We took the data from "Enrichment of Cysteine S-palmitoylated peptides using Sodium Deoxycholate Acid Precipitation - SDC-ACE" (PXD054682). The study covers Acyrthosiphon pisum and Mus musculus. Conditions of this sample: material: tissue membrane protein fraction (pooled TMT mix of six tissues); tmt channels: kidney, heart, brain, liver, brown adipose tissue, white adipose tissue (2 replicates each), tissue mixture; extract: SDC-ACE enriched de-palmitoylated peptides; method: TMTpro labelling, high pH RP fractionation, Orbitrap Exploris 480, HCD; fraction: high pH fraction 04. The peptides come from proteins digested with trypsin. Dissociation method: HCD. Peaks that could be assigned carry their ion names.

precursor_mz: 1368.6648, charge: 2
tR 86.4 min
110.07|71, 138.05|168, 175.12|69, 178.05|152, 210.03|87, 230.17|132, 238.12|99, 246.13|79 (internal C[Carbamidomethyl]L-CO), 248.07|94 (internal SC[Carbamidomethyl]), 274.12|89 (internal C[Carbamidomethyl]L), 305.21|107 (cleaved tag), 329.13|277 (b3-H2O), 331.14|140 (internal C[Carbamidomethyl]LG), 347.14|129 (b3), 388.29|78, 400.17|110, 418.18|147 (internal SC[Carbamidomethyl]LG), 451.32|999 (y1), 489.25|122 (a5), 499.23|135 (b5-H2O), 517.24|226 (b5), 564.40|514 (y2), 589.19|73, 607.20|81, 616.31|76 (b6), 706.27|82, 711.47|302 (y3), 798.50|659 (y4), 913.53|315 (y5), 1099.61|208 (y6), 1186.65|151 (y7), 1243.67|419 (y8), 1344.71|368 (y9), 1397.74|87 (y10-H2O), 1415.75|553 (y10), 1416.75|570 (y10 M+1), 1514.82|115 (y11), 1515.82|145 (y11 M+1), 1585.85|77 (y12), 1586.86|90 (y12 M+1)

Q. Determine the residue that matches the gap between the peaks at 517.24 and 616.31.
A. The gap is 99.07, which matches valine (V), residue mass 99.07.

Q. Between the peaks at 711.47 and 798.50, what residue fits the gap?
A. The separation is 87.03, consistent with serine (S) at residue mass 87.03.

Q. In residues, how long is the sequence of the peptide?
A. Length: 23 residues.

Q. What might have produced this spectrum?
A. VSC[Carbamidomethyl]LGVTDDGM[Oxidation]AVATGSWDSFLK[TMTpro]
Estimated probability: 0.99

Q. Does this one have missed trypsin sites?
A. Missed sites: 0.